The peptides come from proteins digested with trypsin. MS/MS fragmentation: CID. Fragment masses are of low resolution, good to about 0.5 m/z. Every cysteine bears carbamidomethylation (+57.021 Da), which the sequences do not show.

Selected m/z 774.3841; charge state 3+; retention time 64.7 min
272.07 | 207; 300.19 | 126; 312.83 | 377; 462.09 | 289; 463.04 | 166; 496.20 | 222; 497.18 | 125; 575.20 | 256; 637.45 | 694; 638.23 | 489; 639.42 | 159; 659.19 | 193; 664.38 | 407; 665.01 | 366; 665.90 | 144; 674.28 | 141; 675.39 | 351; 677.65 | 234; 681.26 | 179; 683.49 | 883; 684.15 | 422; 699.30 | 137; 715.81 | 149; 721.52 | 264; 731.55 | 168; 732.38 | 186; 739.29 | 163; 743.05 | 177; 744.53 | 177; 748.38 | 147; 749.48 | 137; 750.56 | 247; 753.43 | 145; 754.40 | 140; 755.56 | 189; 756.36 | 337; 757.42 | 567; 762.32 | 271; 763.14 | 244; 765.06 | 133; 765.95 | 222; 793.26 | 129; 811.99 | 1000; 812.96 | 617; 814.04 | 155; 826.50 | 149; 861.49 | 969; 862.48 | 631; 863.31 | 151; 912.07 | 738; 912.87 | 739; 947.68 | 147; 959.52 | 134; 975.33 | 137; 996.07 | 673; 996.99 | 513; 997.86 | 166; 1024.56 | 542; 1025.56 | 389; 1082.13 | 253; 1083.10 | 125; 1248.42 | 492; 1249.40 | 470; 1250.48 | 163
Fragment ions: y2 +PR 272.07, y5++ +VPR 312.83, y6 +D 739.29, y12++ 675.39, y13++ +L 732.38, y14++ +C 811.99, y15++ +V 861.49, y16++ +T 912.07, y18++ +PA 996.07, y18+++ 664.38, y19++ +G 1024.56, y20++ +D 1082.13, b8 699.30, b8-H2O 681.26, y17++ or b19++ 947.68
Suggested sequence: TGDGPATVCLSGFTAFDVPRPR
Confidence in the match: confident
Runners-up: n/a
Modified residues: only the fixed ones | Theoretical neutral mass: 2320.1270 Da | Error: +1.5 ppm | Intensity explained: 31% | Cleavages seen: 11 of 21 | Stretches of unproven order: T1-G2, P5-A6, S11-F16, V18-R20, P21-R22